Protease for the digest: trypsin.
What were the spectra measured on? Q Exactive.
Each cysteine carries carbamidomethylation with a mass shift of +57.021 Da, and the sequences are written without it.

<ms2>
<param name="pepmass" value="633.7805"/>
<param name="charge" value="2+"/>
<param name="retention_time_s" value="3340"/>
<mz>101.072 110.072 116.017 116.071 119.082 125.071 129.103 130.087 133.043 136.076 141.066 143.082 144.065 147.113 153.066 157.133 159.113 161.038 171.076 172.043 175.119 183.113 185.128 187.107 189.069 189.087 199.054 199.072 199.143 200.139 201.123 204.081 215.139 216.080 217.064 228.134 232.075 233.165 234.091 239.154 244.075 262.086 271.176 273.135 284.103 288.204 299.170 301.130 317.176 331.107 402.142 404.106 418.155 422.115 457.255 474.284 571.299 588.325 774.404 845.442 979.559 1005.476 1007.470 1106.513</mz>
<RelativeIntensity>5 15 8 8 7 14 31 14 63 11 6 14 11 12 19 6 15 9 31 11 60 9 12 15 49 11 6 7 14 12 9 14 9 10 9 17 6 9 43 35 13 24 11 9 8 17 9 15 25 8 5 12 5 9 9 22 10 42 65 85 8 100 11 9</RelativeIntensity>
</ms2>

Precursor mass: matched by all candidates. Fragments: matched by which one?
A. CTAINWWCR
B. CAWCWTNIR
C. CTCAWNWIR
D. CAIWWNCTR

CTCAWNWIR, option C. b and y ions matched: 4 for A, 5 for B, 10 for C and 3 for D.

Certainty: 99%
Ions assigned: 175.119 = y1, 288.204 = y2, 474.284 = y3, 588.325 = y4, 774.404 = y5, 845.442 = y6, 1005.476 = y7, 1106.513 = y8, 262.086 = b2, 422.115 = b3, 271.176 = y2-NH3, 457.255 = y3-NH3, 571.299 = y4-NH3, 244.075 = b2-H2O, 404.106 = b3-H2O, 133.043 = a1, 234.091 = a2, 204.081 = int. CA-CO, 232.075 = int. CA, 273.135 = int. WN-CO, 301.130 = int. WN, 418.155 = int. CAW